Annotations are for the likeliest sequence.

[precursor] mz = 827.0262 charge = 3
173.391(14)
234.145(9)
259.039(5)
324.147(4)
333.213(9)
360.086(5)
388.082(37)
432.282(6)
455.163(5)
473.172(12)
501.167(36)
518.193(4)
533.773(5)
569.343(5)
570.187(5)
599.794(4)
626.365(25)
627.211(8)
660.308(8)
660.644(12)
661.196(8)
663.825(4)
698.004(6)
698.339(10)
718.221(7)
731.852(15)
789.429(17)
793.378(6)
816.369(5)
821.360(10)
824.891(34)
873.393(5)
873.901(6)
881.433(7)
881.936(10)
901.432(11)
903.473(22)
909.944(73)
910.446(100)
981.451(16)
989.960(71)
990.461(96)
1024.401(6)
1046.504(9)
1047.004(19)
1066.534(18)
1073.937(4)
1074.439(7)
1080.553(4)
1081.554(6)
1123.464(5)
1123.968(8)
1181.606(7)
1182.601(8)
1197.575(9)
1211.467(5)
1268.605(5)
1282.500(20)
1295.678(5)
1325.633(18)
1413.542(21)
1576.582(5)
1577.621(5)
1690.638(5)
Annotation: 910.446 = y16++ 13C, 990.461 = y17++ 13C, 909.944 = y16++, 989.960 = y17++, 388.082 = b3, 501.167 = b4, 824.891 = y14++, 626.365 = y6, 903.473 = y8, 1413.542 = b12, 1282.500 = b11, 1047.004 = y18++ 13C, 1325.633 = y12, 1066.534 = y9, 789.429 = y7, 981.451 = y17-NH3++, 731.852 = y13++, 473.172 = a4, 901.432 = y16-NH3++, 821.360 = precursor-NH3+++, 881.936 = y15++ 13C, 698.339 = y18+++ 13C, 234.145 = y2, 1046.504 = y18++, 333.213 = y3, 1197.575 = y10, 1123.968 = b19++ 13C, 661.196 = b5, 881.433 = y15++, 1074.439 = b18++ 13C, 718.221 = b6, 432.282 = y4, 698.004 = y18+++, 1024.401 = b17++, 1211.467 = b10, 360.086 = a3, 1268.605 = y11, 1690.638 = b14, 259.039 = b2, 1123.464 = b19++, 533.773 = y9++, 816.369 = y14-NH3++, 569.343 = y5, 324.147 = int WH, 518.193 = int DELC[+57.0215], 1073.937 = b18++
Peptide: C[+39.9949]DELC[+57.0215]GIWHGAMYNYGHVVSK (likely, 75%)

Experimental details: This sample is of Ferrimicrobium acidiphilum DSM 19497 origin. Experimental condition: run type: fraction series; strain: DSM 19497; material: cells; fraction: basic reverse phase fraction 02. Digestion protease: trypsin. Which instrument and fragmentation? Orbitrap Fusion and HCD.